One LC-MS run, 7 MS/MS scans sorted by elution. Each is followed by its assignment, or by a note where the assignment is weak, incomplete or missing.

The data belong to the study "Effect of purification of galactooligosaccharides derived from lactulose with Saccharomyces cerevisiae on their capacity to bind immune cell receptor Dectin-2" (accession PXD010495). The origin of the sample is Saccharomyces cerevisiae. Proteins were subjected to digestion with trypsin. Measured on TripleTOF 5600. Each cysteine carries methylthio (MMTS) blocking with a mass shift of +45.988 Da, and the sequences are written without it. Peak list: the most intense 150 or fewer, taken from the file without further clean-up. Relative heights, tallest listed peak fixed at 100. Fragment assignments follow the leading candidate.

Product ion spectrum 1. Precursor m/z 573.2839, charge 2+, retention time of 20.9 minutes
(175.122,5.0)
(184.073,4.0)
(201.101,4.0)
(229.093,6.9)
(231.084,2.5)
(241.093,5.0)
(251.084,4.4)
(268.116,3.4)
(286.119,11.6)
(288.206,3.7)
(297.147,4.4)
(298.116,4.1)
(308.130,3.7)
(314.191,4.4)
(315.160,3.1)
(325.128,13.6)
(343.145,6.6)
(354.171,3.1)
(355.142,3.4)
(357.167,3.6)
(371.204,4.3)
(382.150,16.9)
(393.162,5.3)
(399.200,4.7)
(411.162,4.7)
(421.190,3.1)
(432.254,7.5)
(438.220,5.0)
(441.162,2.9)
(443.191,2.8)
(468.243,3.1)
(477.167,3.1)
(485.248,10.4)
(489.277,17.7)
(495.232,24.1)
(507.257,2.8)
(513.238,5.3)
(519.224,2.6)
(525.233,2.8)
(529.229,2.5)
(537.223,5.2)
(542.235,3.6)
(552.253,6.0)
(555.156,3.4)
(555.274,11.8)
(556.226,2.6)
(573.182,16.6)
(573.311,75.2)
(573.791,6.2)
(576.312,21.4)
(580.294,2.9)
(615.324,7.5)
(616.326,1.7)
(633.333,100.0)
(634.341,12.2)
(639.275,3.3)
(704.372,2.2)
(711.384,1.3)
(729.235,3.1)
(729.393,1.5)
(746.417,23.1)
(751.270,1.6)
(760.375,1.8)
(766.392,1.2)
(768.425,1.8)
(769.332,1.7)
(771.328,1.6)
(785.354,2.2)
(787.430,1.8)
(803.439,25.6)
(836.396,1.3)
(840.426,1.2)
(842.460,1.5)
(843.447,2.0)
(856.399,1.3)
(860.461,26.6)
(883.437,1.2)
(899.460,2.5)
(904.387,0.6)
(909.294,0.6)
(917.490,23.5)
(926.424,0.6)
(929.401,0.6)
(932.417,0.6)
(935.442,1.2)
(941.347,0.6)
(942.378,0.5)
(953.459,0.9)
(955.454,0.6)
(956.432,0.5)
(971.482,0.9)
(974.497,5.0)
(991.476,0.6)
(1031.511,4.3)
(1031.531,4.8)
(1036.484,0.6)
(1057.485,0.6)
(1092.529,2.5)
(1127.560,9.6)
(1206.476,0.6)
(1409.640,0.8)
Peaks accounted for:
* 175.122 = y1
* 860.461 = y7
* 917.490 = y8
* 1031.531 = y9
* 229.093 = b2
* 286.119 = b3
* 711.384 = b7
* 840.426 = b8
* 971.482 = b9
* 842.460 = y7-H2O
* 843.447 = y7-NH3
* 899.460 = y8-H2O
* 507.257 = y9-H2O++
* 953.459 = b9-H2O
* 201.101 = a2
Candidates:
1) NNGVKTPEMR (prob. 55%)

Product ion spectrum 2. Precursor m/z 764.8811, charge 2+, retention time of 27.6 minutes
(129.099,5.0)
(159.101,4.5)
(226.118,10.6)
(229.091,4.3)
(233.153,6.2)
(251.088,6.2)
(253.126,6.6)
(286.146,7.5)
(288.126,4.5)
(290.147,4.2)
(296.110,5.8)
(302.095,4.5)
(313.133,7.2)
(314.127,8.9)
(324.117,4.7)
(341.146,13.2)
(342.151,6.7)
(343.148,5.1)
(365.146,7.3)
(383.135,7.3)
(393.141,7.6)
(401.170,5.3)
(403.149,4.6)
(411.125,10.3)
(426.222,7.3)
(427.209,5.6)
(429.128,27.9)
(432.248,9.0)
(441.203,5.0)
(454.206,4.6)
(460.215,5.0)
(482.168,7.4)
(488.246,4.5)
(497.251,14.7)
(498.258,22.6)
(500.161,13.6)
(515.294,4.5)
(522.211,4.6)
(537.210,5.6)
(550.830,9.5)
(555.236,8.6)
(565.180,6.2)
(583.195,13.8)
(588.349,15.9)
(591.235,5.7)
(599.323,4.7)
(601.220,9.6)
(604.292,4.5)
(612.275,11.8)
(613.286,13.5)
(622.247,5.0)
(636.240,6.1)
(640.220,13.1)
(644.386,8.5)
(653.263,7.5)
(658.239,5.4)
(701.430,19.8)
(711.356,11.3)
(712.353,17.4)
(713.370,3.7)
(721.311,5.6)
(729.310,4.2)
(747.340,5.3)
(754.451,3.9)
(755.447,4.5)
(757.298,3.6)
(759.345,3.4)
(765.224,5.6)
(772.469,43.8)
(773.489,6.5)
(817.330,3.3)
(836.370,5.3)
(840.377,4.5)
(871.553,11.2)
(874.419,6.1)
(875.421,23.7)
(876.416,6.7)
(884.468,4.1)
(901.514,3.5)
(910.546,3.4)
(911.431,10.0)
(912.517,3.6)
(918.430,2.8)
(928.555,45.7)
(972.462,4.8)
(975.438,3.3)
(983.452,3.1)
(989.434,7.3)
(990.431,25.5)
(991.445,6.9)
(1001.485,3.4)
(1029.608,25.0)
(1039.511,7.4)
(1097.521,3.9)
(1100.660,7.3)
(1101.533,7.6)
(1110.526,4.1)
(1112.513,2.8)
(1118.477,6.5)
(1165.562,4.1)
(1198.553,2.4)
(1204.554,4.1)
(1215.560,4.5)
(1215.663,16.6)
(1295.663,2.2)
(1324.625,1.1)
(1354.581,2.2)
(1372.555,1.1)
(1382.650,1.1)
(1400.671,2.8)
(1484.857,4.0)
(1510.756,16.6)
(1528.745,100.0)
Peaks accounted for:
* 432.248 = y4
* 588.349 = y5
* 701.430 = y6
* 772.469 = y7
* 871.553 = y8
* 928.555 = y9
* 1029.608 = y10
* 1100.660 = y11
* 550.830 = y11++
* 1215.663 = y12
* 429.128 = b4
* 500.161 = b5
* 601.220 = b6
* 658.239 = b7
* 757.298 = b8
* 1097.521 = b11
* 1382.650 = b14
* 754.451 = y7-H2O
* 755.447 = y7-NH3
* 910.546 = y9-H2O
* 599.323 = y12-H2O++
* 583.195 = b6-H2O
* 640.220 = b7-H2O
* 729.310 = a8
* 403.149 = int(DDAT)
Candidates:
1) [Gln->pyro-Glu]-QSDDATGVAIRPTSK (prob. 99%)
Modified residues: cyclisation to pyroglutamate on the N-terminus; Elemental formula: C63H105N19O25; Monoisotopic mass: 1527.7529 Da; Bonds covered: 10 of 14; Stretches of unproven order: Q1-D3, P12-S14

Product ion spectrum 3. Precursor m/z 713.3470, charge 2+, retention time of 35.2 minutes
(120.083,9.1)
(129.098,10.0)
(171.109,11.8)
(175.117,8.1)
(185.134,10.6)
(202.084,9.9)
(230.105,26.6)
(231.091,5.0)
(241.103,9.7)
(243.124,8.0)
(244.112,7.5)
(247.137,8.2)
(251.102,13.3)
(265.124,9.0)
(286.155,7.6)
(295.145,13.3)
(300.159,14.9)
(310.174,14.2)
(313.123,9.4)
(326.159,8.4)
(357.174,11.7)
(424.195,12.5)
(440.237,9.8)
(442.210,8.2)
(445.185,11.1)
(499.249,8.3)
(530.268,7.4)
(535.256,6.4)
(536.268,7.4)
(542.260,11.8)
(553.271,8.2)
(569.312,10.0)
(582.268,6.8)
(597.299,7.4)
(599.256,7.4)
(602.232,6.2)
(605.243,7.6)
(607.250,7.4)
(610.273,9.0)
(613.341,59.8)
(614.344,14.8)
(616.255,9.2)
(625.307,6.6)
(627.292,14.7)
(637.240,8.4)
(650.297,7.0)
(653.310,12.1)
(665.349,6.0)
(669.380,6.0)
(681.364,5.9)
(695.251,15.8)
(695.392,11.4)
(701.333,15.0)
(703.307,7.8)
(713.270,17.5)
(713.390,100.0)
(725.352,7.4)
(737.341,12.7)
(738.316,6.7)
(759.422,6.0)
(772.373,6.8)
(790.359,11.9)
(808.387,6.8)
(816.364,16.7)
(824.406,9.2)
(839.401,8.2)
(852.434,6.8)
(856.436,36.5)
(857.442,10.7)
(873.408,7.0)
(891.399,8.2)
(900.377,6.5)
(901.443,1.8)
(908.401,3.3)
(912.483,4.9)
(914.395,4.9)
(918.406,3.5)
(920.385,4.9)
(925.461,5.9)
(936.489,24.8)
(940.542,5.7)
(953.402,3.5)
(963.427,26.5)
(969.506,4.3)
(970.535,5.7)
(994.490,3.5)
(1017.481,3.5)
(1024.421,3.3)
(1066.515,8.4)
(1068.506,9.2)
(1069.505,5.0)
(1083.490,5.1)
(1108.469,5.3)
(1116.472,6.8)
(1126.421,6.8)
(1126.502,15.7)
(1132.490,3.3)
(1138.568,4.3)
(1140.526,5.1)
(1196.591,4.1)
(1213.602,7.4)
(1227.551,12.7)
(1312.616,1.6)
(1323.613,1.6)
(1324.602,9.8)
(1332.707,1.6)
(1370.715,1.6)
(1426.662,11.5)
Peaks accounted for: none
Candidates: unknown

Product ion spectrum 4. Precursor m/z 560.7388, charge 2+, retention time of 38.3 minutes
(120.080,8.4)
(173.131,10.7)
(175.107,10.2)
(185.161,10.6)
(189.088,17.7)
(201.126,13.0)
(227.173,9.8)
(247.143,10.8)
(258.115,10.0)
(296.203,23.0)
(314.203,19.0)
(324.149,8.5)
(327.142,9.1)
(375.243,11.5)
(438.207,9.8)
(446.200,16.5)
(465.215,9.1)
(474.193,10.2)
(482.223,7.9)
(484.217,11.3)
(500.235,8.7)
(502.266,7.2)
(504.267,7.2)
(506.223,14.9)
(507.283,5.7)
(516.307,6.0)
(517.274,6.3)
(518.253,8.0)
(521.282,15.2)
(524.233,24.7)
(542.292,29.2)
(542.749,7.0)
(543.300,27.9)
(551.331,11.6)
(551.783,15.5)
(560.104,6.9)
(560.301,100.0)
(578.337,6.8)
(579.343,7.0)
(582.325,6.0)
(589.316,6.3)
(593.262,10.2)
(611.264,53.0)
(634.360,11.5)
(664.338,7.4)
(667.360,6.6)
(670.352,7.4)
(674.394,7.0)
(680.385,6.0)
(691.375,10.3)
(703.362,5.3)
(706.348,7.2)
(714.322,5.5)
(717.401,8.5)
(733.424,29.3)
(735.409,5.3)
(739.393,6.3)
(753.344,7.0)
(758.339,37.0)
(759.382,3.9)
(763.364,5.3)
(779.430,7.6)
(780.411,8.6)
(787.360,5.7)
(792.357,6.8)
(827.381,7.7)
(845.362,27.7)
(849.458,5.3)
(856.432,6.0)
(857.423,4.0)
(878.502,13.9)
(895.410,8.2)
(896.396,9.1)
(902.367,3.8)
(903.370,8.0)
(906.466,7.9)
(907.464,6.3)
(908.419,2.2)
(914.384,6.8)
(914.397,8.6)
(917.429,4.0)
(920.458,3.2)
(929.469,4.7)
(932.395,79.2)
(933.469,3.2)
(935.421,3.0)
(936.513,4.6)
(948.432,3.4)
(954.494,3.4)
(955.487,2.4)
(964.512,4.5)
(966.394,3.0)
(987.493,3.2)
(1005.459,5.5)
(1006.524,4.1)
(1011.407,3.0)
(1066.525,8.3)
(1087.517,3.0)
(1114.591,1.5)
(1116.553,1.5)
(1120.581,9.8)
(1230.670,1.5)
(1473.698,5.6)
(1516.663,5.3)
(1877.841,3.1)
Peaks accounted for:
* 375.243 = y3
* 524.233 = y4
* 611.264 = y5
* 758.339 = y6
* 845.362 = y7
* 932.395 = y8
* 189.088 = b2
* 506.223 = y4-H2O
* 593.262 = y5-H2O
* 914.384 = y8-H2O
* 120.080 = imm. F
Candidates:
1) STSSFSCLSR (prob. 99%)
Modified residues: only the fixed ones; Elemental formula: C44H73N13O17S2; Monoisotopic mass: 1119.4689 Da; Bonds covered: 6 of 9; Stretches of unproven order: S1-T2, L8-R10

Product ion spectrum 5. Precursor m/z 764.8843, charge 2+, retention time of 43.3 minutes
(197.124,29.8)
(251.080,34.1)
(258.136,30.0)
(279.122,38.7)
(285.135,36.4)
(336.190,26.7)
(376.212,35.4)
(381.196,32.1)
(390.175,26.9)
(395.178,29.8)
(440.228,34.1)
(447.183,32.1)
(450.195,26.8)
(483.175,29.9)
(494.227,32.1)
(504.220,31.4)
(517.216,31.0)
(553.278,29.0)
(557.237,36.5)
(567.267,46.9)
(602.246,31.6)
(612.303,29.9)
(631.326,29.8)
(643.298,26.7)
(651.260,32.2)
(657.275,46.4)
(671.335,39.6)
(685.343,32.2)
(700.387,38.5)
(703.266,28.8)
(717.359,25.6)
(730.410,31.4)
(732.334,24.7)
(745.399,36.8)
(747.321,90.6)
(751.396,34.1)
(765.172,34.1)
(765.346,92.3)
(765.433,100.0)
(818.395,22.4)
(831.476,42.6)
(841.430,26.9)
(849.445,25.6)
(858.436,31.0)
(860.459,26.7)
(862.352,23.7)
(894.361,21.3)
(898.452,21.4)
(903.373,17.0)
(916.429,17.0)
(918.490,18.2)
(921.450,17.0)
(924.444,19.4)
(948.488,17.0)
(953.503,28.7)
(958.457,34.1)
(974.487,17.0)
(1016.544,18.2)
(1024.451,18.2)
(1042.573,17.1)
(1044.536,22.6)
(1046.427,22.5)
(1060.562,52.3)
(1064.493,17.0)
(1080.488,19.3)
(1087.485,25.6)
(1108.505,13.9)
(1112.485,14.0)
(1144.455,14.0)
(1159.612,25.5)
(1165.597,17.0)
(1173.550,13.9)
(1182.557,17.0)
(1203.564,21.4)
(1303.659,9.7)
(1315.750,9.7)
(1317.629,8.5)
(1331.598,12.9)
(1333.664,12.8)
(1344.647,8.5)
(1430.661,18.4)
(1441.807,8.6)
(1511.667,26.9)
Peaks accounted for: none
Candidates: not identified

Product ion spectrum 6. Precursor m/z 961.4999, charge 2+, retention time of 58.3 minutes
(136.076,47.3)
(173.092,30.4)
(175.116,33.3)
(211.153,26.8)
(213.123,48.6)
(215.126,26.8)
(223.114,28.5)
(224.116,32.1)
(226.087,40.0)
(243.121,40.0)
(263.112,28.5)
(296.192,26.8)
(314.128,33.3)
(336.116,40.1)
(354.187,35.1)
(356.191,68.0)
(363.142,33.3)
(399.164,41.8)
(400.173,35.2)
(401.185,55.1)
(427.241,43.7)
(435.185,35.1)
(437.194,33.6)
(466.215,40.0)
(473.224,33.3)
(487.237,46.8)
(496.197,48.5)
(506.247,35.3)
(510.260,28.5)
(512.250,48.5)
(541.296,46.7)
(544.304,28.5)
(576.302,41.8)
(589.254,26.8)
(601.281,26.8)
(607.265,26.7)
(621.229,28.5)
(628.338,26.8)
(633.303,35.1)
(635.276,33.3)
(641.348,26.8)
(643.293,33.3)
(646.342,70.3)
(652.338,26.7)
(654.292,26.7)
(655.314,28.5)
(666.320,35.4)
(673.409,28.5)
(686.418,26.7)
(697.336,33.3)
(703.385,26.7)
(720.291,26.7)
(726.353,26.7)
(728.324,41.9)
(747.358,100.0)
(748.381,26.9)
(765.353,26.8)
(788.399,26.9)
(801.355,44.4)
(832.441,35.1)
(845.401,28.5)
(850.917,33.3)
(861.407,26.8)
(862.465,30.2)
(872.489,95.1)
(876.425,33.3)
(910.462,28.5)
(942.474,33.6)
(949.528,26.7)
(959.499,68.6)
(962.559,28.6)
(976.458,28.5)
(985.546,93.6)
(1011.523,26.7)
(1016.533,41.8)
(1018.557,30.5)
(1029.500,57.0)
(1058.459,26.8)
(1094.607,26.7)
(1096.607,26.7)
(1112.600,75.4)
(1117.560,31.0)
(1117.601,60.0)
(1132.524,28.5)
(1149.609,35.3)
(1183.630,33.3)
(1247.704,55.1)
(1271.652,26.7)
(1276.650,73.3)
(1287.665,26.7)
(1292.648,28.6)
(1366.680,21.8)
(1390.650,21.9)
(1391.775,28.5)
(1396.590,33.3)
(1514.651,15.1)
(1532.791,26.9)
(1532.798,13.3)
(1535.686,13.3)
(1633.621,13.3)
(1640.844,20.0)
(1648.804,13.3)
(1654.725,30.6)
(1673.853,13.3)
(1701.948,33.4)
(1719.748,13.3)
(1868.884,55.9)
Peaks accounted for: none
Candidates: unknown

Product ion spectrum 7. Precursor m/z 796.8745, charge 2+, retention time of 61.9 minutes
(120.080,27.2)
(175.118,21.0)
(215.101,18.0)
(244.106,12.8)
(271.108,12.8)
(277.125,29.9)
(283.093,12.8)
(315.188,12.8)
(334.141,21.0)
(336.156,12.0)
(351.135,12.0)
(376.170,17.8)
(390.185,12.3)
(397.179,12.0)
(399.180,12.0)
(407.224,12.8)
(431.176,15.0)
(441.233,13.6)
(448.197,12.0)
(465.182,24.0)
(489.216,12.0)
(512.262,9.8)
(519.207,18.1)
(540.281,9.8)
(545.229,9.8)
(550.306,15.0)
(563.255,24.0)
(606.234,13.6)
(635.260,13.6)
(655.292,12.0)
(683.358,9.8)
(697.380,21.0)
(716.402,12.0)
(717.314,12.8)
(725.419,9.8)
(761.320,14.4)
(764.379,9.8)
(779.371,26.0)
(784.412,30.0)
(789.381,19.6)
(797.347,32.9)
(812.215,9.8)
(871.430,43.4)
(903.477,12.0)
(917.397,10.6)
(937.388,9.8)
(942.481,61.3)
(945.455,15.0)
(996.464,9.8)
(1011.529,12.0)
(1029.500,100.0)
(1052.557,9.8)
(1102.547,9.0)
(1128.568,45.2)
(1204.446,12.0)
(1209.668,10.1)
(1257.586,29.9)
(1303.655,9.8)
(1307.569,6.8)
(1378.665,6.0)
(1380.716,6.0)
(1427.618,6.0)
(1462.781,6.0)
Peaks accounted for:
* 175.118 = y1
* 550.306 = y4
* 697.380 = y5
* 784.412 = y6
* 871.430 = y7
* 942.481 = y8
* 1029.500 = y9
* 1128.568 = y10
* 1257.586 = y11
* 465.182 = b4
* 334.141 = int(GFE)
* 120.080 = imm. F
Candidates:
1) MGFEVSASSFFLDR (prob. 99%)
Modified residues: none; Elemental formula: C72H105N17O22S; Monoisotopic mass: 1591.7341 Da; Bonds covered: 9 of 13; Stretches of unproven order: M1-F3, F11-D13